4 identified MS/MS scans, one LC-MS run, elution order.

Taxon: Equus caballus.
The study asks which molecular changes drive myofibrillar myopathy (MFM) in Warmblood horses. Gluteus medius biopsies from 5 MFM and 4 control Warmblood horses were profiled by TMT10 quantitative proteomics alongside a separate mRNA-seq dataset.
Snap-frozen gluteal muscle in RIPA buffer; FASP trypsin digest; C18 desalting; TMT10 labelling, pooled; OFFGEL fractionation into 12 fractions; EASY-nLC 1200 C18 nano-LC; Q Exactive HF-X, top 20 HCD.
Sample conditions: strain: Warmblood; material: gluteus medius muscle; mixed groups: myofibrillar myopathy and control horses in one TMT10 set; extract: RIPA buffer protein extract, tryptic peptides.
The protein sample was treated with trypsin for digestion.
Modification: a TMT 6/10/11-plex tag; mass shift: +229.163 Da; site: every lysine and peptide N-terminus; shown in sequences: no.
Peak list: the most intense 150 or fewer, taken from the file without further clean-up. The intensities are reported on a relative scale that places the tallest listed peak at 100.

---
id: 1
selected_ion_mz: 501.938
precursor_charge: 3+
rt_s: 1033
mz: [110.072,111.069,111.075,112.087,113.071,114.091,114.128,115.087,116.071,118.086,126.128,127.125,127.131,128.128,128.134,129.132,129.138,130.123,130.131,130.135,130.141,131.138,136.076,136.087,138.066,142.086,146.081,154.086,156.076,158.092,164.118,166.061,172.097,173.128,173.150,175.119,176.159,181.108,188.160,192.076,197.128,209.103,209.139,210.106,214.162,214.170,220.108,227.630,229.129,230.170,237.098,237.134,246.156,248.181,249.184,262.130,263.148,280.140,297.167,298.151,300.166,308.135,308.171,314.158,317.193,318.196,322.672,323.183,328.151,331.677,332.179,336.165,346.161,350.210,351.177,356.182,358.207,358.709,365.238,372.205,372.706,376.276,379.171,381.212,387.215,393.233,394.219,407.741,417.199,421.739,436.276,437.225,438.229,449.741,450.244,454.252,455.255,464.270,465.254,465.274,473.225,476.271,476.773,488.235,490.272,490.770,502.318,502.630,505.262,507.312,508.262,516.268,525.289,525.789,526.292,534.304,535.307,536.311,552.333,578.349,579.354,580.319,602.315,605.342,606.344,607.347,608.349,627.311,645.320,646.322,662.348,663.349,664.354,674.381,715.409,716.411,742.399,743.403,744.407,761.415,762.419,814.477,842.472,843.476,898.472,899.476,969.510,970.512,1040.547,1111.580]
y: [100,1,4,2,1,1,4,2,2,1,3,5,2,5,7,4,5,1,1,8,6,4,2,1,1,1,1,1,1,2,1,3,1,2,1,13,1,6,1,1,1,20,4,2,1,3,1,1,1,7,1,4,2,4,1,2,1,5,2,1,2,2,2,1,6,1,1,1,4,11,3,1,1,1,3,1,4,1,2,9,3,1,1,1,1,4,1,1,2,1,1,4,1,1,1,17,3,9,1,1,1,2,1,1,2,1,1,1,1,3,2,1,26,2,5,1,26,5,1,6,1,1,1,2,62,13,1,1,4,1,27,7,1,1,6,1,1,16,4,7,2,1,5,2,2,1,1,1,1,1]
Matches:
1) YAAAHVHAHAAR, very high
Calculated monoisotopic mass: 1502.8058 Da
Intensity explained: 87%
Species: Equus caballus
Observed mass: 1502.792 Da
Stretches of unproven order: none
What each peak is:
m/z 110.072: imm. H
m/z 606.344: b_4
m/z 662.348: y_6
m/z 535.307: b_3
m/z 525.289: y_5
m/z 209.103: int. AH
m/z 454.252: y_4
m/z 743.403: b_5
m/z 607.347: b_4 isotope
m/z 175.119: y_1
m/z 331.677: y_6^2
m/z 464.270: b_2
m/z 372.205: b_5^2
m/z 130.135: reporter ion
m/z 663.349: y_6 isotope
m/z 761.415: y_7
m/z 230.170: tag ion
m/z 128.134: reporter ion
m/z 181.108: int. AH-28
m/z 715.409: a_5
m/z 317.193: y_3
m/z 578.349: a_4
m/z 130.141: reporter ion
m/z 129.138: reporter ion
m/z 280.140: int. AAH
m/z 842.472: b_6
m/z 127.125: reporter ion
m/z 526.292: y_5 isotope
m/z 128.128: reporter ion
m/z 536.311: b_3 isotope
m/z 393.233: b_1
m/z 237.134: int. HV
m/z 131.138: reporter ion
m/z 437.225: y_4-17
m/z 129.132: reporter ion
m/z 744.407: b_5 isotope
m/z 209.139: int. HV-28
m/z 645.320: y_6-17
m/z 111.075: imm. H isotope
m/z 372.706: b_5^2 isotope
m/z 126.128: reporter ion
m/z 332.179: y_6^2 isotope
m/z 455.255: y_4 isotope
m/z 507.312: a_3
m/z 351.177: int. AAAH
m/z 490.272: b_7^2
m/z 762.419: y_7 isotope
m/z 158.092: y_1-17
m/z 508.262: y_5-17
m/z 112.087: imm. R-17
m/z 246.156: y_2
m/z 127.131: reporter ion
m/z 417.199: int. HAHA
m/z 308.171: int. AHV
m/z 843.476: b_6 isotope
m/z 136.076: imm. Y
m/z 898.472: y_8
m/z 300.166: y_3-17
m/z 365.238: a_1
m/z 210.106: int. AH isotope
m/z 716.411: a_5 isotope
m/z 381.212: y_7^2
m/z 436.276: a_2
m/z 227.630: y_4^2
m/z 229.129: y_2-17
m/z 490.770: b_7^2 isotope
m/z 465.274: b_2 isotope
m/z 814.477: a_6
m/z 969.510: y_9
m/z 579.354: a_4 isotope
m/z 421.739: b_6^2
m/z 646.322: y_6-17 isotope
m/z 346.161: int. HAH
m/z 438.229: y_4-17 isotope
m/z 449.741: y_8^2
m/z 263.148: y_5^2
m/z 899.476: y_8 isotope
m/z 664.354: y_6 2nd isotope
m/z 970.512: y_9 isotope
m/z 1111.580: y_11
m/z 130.131: reporter ion
m/z 608.349: b_4 2nd isotope
m/z 318.196: y_3 isotope
m/z 1040.547: y_10

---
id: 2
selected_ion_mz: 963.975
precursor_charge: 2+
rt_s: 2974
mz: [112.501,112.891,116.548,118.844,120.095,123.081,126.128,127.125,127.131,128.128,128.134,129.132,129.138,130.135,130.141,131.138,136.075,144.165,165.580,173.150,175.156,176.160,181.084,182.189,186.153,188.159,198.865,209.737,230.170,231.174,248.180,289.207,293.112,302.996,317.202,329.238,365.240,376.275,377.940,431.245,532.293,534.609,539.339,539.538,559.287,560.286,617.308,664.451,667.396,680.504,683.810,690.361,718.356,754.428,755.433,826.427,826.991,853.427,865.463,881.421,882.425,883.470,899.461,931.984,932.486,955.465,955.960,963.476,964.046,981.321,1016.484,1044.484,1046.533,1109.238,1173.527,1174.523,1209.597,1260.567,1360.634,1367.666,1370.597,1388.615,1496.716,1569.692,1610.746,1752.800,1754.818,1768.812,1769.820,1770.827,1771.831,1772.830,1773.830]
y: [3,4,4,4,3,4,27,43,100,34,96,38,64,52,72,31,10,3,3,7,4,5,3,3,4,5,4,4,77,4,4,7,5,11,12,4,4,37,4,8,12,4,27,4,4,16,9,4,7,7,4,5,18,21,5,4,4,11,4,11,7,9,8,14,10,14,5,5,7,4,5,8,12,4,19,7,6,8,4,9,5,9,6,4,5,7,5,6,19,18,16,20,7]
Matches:
1) SNEGTYYESQYK, very high
Calculated monoisotopic mass: 1925.9413 Da
Intensity explained: 78%
Species: Equus caballus
Observed mass: 1925.935 Da
Stretches of unproven order: none
What each peak is:
m/z 127.131: reporter ion
m/z 128.134: reporter ion
m/z 230.170: tag ion
m/z 130.141: reporter ion
m/z 129.138: reporter ion
m/z 130.135: reporter ion
m/z 127.125: reporter ion
m/z 129.132: reporter ion
m/z 376.275: y_1
m/z 128.128: reporter ion
m/z 131.138: reporter ion
m/z 539.339: y_2
m/z 126.128: reporter ion
m/z 754.428: y_4
m/z 1173.527: b_8
m/z 718.356: b_5
m/z 560.286: b_3
m/z 955.465: prec-17^2
m/z 1046.533: y_6
m/z 317.202: b_1
m/z 532.293: a_3
m/z 881.421: b_6
m/z 853.427: a_6
m/z 136.075: imm. Y
m/z 617.308: b_4
m/z 1388.615: b_10
m/z 1367.666: y_9
m/z 883.470: y_5
m/z 431.245: b_2
m/z 1044.484: b_7
m/z 1260.567: b_9
m/z 289.207: a_1
m/z 882.425: b_6 isotope
m/z 667.396: y_3
m/z 1174.523: b_8 isotope
m/z 1209.597: y_7
m/z 1496.716: y_10
m/z 755.433: y_4 isotope
m/z 690.361: a_5
m/z 955.960: prec-17^2 isotope
m/z 1016.484: a_7
m/z 1370.597: b_10-18
m/z 1610.746: y_11
m/z 293.112: int. YE
m/z 865.463: y_5-18
m/z 231.174: tag ion isotope

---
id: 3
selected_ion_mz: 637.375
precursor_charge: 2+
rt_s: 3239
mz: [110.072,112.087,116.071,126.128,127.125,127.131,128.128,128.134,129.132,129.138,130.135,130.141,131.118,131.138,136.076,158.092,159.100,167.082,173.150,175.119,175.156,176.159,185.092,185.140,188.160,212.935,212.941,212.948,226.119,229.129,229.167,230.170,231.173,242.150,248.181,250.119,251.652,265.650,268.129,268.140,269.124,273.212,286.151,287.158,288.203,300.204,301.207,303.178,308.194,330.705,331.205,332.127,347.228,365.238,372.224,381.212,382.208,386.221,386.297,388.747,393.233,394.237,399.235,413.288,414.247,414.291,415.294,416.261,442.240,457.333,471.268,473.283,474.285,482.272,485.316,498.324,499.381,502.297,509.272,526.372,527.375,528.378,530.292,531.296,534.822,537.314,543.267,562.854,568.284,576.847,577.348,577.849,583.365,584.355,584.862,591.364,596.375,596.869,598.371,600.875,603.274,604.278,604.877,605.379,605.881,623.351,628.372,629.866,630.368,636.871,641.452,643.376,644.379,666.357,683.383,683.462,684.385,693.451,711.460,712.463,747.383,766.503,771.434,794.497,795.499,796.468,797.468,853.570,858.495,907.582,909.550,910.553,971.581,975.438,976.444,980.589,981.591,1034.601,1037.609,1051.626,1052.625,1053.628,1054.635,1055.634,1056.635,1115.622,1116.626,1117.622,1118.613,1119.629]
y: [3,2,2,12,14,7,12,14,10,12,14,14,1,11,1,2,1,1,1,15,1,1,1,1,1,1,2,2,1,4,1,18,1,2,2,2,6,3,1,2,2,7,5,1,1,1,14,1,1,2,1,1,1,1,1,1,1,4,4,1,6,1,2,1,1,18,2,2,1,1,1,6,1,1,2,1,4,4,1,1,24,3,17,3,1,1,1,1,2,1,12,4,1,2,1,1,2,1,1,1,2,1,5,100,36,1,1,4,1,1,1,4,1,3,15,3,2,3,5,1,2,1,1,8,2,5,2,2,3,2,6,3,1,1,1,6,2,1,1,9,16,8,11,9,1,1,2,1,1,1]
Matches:
1) ALLPSM(+15.99)IQR, very high
Calculated monoisotopic mass: 1272.7427 Da
Intensity explained: 65%
Species: Equus caballus
Observed mass: 1272.735 Da
Stretches of unproven order: P4-S5
What each peak is:
m/z 605.379: prec-64^2
m/z 605.881: prec-64^2 isotope
m/z 527.375: b_3
m/z 414.291: b_2
m/z 230.170: tag ion
m/z 683.383: y_6-64
m/z 175.119: y_1
m/z 128.134: reporter ion
m/z 127.125: reporter ion
m/z 130.141: reporter ion
m/z 301.207: b_1
m/z 130.135: reporter ion
m/z 128.128: reporter ion
m/z 129.138: reporter ion
m/z 126.128: reporter ion
m/z 131.138: reporter ion
m/z 129.132: reporter ion
m/z 794.497: b_6-64
m/z 127.131: reporter ion
m/z 273.212: a_1
m/z 909.550: y_8-64
m/z 796.468: y_7-64
m/z 711.460: b_5
m/z 286.151: y_2-17
m/z 386.297: a_2
m/z 499.381: a_3
m/z 693.451: b_5-18
m/z 528.378: b_3 isotope
m/z 683.462: a_5
m/z 858.495: b_6
m/z 910.553: y_8-64 isotope
m/z 907.582: b_7-64
m/z 795.499: b_6-64 isotope
m/z 415.294: b_2 isotope
m/z 684.385: y_6-64 isotope
m/z 158.092: y_1-17
m/z 416.261: y_3
m/z 399.235: y_3-17
m/z 112.087: imm. R-17
m/z 747.383: y_6
m/z 797.468: y_7-64 isotope
m/z 303.178: y_2
m/z 231.173: tag ion isotope
m/z 332.127: int. PSM(+15.99)
m/z 712.463: b_5 isotope
m/z 971.581: b_7
m/z 628.372: prec-18^2

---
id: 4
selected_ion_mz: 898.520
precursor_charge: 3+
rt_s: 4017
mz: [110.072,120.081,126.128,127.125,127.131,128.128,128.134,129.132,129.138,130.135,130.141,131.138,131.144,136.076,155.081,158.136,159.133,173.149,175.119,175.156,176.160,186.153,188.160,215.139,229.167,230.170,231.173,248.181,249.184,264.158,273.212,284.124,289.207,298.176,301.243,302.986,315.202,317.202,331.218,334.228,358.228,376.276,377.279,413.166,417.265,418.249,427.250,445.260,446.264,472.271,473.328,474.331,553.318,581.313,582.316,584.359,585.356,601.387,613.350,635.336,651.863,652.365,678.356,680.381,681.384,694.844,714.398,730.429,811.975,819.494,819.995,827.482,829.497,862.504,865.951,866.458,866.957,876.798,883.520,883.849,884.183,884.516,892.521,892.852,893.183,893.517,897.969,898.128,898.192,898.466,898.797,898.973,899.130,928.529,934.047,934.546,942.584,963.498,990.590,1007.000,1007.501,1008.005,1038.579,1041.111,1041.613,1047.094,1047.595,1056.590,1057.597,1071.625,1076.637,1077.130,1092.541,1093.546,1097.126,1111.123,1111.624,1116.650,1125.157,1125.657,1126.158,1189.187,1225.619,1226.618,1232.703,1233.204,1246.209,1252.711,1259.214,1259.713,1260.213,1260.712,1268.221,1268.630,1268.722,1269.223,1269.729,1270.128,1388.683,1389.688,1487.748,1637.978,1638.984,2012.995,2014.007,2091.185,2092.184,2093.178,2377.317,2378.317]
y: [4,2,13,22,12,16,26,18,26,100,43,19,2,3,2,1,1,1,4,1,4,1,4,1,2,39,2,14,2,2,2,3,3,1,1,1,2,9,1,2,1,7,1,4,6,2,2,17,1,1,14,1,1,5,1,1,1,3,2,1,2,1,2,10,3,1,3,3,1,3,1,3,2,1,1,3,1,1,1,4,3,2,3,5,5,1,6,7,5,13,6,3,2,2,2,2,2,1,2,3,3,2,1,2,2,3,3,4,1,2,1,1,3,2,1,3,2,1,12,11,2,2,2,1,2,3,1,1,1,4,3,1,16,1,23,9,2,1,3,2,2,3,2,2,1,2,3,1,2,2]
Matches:
1) SQPATLTQPVTIREIVEQPK, very high
Calculated monoisotopic mass: 2692.5529 Da
Intensity explained: 66%
Species: Equus caballus
Observed mass: 2692.538 Da
Stretches of unproven order: P9-V10, T11-R13
What each peak is:
m/z 130.135: reporter ion
m/z 130.141: reporter ion
m/z 230.170: tag ion
m/z 129.138: reporter ion
m/z 128.134: reporter ion
m/z 127.125: reporter ion
m/z 131.138: reporter ion
m/z 129.132: reporter ion
m/z 445.260: b_2
m/z 128.128: reporter ion
m/z 473.328: y_2
m/z 126.128: reporter ion
m/z 1125.157: y_18^2
m/z 127.131: reporter ion
m/z 1125.657: y_18^2 isotope
m/z 317.202: b_1
m/z 376.276: y_1
m/z 417.265: a_2
m/z 893.183: prec-18^3 2nd isotope
m/z 892.852: prec-18^3 isotope
m/z 1056.590: b_8
m/z 1111.123: b_18^2
m/z 1047.094: b_17^2
m/z 714.398: b_5
m/z 601.387: y_3
m/z 819.494: y_12^2
m/z 892.521: prec-18^3
m/z 1637.978: y_12
m/z 289.207: a_1
m/z 730.429: y_4
m/z 1047.595: b_17^2 isotope
m/z 827.482: b_6
m/z 613.350: b_4
m/z 231.173: tag ion isotope
m/z 829.497: y_5
m/z 1126.158: y_18^2 2nd isotope
m/z 934.047: y_14^2
m/z 1111.624: b_18^2 isotope
m/z 427.250: b_2-18
m/z 1041.613: y_16^2 isotope
m/z 942.584: y_6
m/z 928.529: b_7
m/z 990.590: y_15^2
m/z 934.546: y_14^2 isotope
m/z 1189.187: y_19^2
m/z 1638.984: y_12 isotope
m/z 1041.111: y_16^2
m/z 131.144: reporter ion
m/z 1071.625: y_7
m/z 1057.597: b_8 isotope
m/z 584.359: y_3-17
m/z 1038.579: b_8-18
m/z 474.331: y_2 isotope
m/z 883.520: y_13^2
m/z 446.264: b_2 isotope
m/z 819.995: y_12^2 isotope
m/z 1076.637: y_17^2
m/z 811.975: b_13^2
m/z 1116.650: y_18-17^2
m/z 893.517: prec-18^3 3rd isotope
m/z 1252.711: b_10
m/z 298.176: int. PVT
m/z 585.356: a_4
m/z 1077.130: y_17^2 isotope
m/z 377.279: y_1 isotope